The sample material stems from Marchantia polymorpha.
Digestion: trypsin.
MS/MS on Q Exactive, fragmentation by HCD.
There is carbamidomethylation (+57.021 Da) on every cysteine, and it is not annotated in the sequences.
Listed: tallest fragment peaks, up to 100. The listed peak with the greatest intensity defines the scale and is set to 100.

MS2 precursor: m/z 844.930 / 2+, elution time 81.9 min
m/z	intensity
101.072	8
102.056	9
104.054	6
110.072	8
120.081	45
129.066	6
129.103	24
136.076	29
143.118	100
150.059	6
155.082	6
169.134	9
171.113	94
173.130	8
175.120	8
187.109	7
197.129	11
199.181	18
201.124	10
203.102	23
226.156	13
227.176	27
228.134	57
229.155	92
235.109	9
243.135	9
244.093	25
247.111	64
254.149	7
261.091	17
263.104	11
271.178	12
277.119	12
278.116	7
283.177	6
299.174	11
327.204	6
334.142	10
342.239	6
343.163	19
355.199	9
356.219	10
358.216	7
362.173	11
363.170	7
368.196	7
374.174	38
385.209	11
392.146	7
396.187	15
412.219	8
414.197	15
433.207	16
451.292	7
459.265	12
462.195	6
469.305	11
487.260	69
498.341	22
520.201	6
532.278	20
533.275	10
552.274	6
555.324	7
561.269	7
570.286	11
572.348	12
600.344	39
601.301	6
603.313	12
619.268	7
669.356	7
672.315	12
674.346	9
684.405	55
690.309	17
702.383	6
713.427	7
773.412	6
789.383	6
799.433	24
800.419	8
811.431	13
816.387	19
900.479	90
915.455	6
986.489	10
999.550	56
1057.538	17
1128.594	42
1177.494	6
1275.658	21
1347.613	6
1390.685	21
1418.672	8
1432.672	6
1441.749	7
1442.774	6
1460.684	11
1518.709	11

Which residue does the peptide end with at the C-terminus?
Residue: leucine or isoleucine (L/I).

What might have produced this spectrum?
1) AVGADFEVTDGERLPL, 99%

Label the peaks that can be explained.
101.07 [int GA-CO], 102.06 [Imm-E], 120.08 [Imm-F], 129.07 [int GA], 143.12 [a2], 171.11 [b2], 173.13 [int VT-CO], 201.12 [int VT], 228.13 [b3], 229.16 [y2], 235.11 [int DF-CO], 244.09 [int GAD], 263.10 [int DF], 271.18 [a4], 277.12 [int FE], 299.17 [b4], 334.14 [int ADF], 342.24 [y3], 343.16 [int VGAD], 392.15 [int DFE], 396.19 [b5-H2O], 414.20 [b5], 498.34 [y4], 533.28 [a6], 561.27 [b6], 684.41 [y6], 690.31 [b7], 789.38 [b8], 799.43 [y7], 900.48 [y8], 999.55 [y9], 1128.59 [y10], 1275.66 [y11], 1347.61 [b13], 1390.69 [y12]

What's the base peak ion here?
Ion: a2. m/z: 143.118. Corresponds to the first 2 residues (AV), charge 1+, minus CO.

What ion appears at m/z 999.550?
The peak at m/z 999.550 is y9: the last 9 residues (VTDGERLPL), charge 1+.

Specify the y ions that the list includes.
y2, y3, y4, y6, y7, y8, y9, y10, y11 and y12.

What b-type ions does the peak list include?
b2, b3, b4, b5, b6, b7, b8 and b13.